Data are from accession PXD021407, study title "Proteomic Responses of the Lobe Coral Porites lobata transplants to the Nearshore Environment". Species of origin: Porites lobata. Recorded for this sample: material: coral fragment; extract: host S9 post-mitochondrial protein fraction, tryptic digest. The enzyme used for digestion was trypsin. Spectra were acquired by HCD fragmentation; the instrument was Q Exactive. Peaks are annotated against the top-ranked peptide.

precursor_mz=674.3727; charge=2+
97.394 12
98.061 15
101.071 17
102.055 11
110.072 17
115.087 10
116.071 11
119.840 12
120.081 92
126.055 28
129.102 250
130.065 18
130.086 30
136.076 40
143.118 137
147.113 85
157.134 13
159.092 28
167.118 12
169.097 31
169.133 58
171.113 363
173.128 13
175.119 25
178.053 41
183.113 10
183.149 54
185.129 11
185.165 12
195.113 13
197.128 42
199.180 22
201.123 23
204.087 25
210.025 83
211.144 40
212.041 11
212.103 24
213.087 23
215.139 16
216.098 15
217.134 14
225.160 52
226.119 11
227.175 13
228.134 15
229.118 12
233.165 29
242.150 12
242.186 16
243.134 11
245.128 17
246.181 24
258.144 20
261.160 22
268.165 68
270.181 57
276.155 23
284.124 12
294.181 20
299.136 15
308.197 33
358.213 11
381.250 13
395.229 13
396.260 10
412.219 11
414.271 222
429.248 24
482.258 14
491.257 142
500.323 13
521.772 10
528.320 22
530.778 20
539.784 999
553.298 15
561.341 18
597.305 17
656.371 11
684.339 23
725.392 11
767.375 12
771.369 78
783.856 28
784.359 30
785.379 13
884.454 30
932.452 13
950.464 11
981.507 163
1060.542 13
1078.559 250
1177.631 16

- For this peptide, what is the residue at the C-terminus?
  Lysine (K).

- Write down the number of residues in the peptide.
  Length: 13 residues.

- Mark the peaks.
  147.113 y1 +K, 294.181 y2 +F, 395.229 y3 +T, 482.258 y4 +S, 553.298 y5 +A, 684.339 y6 +M, 771.369 y7 +S, 884.454 y8 +I, 981.507 y9 +P, 491.257 y9++, 1078.559 y10 +P, 539.784 y10++, 1177.631 y11 +V, 171.113 b2 +AV, 270.181 b3 +V, 129.102 y1-H2O, 130.086 y1-NH3, 1060.542 y10-H2O, 530.778 y10-H2O++, 143.118 a2, 242.186 a3, 167.118 int(PP-CO), 169.133 int(VP-CO), 173.128 int(IS-CO), 183.113 int(IS-H2O), 183.149 int(PI-CO), 195.113 int(PP), 197.128 int(VP), 201.123 int(IS), 211.144 int(PI), 308.197 int(PPI), 597.305 int(PPISMA), 120.081 imm F

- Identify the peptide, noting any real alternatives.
  * AVVPPISMASTFK (prob. 99%)